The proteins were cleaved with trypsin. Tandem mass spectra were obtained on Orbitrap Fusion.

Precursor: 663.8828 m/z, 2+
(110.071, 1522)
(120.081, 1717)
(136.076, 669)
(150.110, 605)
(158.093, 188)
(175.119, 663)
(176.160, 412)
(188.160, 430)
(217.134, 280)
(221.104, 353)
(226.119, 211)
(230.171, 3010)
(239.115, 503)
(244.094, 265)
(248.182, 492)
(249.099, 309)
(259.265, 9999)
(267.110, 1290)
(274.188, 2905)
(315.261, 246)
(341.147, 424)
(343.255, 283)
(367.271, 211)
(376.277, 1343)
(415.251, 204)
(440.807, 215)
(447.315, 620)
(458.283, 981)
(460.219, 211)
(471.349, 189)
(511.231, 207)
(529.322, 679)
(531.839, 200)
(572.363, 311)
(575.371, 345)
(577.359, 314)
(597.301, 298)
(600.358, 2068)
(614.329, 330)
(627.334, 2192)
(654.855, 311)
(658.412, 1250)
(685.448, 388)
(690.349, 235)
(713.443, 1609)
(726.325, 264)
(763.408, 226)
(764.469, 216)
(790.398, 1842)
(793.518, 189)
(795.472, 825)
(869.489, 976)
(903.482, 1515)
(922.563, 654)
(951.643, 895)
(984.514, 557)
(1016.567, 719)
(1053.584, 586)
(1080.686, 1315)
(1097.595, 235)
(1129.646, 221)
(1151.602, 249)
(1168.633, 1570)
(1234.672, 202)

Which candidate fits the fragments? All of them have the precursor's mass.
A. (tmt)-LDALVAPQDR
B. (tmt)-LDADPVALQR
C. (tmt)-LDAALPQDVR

Option C. Count of matched b and y ions: 6 for A, 6 for B and 11 for C.

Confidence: 99%
Identified fragments: {"intact tag": 230.171, "y2": 274.188, "b4": 600.358, "b5": 713.443, "b2": 458.283, "y8": 869.489, "b3": 529.322, "y1": 175.119, "b8": 1053.584, "y9": 984.514, "internal PQD": 341.147, "a5": 685.448, "y5": 614.329, "a4": 572.363, "y5-NH3": 597.301, "b1": 343.255, "a1": 315.261, "y1-NH3": 158.093}